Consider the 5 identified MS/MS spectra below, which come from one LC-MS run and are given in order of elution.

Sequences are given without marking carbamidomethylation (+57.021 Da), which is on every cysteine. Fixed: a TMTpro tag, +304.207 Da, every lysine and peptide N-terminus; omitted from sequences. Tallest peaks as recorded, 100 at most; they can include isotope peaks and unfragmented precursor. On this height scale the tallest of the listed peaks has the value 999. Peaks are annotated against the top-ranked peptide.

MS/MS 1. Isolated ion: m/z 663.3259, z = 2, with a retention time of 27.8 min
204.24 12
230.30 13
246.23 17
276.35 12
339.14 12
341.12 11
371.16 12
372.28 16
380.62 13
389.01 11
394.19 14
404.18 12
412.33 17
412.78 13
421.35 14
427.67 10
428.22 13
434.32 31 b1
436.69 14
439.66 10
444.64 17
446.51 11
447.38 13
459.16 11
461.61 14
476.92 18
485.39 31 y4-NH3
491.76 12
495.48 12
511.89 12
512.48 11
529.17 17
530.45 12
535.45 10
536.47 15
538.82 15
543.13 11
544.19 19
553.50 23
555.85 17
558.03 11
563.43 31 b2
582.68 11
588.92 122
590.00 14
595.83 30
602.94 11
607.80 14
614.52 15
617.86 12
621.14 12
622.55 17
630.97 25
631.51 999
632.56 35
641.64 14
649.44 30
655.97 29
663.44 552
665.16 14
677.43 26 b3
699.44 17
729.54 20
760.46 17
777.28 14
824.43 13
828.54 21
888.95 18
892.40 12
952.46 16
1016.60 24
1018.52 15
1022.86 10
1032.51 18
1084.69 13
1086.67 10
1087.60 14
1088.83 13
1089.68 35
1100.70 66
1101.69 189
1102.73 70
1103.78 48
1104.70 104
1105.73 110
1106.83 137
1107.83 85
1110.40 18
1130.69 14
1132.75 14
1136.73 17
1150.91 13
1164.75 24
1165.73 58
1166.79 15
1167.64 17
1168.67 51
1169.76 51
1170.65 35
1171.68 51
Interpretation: EENM(ox)QQAR (0.90)

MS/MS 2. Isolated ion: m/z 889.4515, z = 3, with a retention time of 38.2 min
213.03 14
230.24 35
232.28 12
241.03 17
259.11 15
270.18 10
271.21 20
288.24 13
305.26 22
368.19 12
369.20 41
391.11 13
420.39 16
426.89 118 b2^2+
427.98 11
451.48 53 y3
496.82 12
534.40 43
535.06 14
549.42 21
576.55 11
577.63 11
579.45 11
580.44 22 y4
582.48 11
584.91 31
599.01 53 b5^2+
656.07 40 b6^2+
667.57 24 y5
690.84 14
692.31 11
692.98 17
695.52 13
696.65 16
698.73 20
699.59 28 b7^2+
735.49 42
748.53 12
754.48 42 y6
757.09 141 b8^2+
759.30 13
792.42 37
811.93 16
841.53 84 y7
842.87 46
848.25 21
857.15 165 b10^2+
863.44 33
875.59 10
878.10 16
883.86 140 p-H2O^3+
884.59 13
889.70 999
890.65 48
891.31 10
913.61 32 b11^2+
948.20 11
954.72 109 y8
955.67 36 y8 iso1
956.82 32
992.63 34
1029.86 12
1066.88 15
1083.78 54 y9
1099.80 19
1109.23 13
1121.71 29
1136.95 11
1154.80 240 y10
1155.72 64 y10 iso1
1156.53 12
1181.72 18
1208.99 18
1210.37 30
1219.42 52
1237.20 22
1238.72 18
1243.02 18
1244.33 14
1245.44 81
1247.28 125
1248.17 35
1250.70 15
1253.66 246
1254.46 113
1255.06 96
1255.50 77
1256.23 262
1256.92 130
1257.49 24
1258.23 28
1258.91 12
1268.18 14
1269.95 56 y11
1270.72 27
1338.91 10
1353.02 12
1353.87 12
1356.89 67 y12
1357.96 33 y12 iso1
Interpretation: KDSQENSDAELSSSEYIR (0.99)

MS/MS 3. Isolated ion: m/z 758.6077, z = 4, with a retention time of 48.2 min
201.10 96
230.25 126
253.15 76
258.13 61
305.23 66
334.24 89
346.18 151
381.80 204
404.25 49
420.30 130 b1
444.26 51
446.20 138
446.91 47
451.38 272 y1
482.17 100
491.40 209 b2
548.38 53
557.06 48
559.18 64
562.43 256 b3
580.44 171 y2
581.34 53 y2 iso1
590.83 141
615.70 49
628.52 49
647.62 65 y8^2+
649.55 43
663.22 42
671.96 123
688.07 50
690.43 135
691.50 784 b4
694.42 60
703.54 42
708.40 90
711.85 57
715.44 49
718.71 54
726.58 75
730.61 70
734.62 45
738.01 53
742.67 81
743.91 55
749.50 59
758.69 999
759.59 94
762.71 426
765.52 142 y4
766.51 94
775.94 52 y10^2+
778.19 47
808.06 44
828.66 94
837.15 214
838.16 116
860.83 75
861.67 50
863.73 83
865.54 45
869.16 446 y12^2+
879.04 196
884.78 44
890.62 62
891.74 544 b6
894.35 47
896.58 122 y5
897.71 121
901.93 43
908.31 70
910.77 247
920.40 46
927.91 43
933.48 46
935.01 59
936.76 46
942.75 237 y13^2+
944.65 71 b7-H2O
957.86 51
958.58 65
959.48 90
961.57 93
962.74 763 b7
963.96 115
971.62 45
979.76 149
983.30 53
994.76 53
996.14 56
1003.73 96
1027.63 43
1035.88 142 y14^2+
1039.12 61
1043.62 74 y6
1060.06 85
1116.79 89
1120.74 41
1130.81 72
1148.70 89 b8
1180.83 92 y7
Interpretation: DAAEAEAWM(ox)GEQELHM(ox)MGQEK (0.85); DAAEAEAWM(ox)GEQELHMM(ox)GQEK (0.10)
The site of the modification is ambiguous.

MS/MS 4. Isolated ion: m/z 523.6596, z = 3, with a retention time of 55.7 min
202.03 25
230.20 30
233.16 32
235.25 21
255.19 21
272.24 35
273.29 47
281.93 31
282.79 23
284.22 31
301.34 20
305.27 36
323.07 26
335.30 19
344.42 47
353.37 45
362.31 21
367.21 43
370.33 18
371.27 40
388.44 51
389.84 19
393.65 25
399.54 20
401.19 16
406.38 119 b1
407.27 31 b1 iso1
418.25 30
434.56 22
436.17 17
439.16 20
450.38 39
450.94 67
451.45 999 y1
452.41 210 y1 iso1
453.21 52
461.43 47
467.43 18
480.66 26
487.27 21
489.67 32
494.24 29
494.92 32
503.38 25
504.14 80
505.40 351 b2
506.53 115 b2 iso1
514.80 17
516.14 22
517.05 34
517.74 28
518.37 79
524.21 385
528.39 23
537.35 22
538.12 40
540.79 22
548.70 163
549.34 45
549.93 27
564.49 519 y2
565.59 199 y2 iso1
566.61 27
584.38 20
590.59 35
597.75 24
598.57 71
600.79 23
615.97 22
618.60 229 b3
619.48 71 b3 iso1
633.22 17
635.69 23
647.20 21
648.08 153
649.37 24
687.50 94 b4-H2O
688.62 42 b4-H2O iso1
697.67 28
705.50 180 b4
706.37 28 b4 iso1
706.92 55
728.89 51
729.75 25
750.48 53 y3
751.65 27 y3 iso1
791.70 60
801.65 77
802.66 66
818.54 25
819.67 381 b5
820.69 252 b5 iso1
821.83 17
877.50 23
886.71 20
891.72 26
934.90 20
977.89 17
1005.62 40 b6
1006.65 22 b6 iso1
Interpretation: TVISNWIK (0.99)

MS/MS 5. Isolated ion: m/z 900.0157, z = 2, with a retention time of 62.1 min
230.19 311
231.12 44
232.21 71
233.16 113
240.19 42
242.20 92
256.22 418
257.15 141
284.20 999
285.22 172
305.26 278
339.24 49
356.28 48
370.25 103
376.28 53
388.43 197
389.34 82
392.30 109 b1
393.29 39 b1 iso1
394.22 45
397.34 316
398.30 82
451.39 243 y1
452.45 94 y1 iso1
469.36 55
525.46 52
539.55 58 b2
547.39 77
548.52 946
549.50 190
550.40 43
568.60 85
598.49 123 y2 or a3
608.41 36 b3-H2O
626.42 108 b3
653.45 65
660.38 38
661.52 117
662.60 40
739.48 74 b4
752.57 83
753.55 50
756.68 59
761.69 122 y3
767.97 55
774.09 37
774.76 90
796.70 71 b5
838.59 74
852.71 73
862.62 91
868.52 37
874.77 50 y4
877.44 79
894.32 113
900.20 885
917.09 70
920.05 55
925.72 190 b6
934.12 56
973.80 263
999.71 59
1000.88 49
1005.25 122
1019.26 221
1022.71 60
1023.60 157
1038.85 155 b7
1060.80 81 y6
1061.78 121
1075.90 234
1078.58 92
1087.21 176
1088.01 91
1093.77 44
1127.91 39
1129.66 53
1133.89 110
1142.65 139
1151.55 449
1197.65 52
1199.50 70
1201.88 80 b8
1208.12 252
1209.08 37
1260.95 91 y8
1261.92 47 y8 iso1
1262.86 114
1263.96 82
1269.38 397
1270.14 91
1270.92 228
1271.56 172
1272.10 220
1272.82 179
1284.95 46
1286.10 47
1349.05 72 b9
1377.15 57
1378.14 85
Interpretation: SFSLGEIYFK (0.90)

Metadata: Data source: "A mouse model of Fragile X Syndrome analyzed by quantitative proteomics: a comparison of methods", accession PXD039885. The sample material stems from Mus musculus. The study compares seven quantitative proteomics strategies (label-free DDA, BoxCar, DIA, and several TMTpro methods including MS2, SPS-MS3, real-time search and complementary ion quantification) on cerebellum from wild type and Fmr1 knockout mice, a model of Fragile X Syndrome. Four biological replicates per genotype, each pooled from three mice, were prepared. In TMT runs all samples of both genotypes are multiplexed in one run. Sample conditions: material: cerebellum; tmt mix: wild type and Fmr1 knockout. Digestion was done with trypsin. Note that the data were acquired on Orbitrap Eclipse with HCD fragmentation. MS2 resolution: low (0.5 m/z tolerance).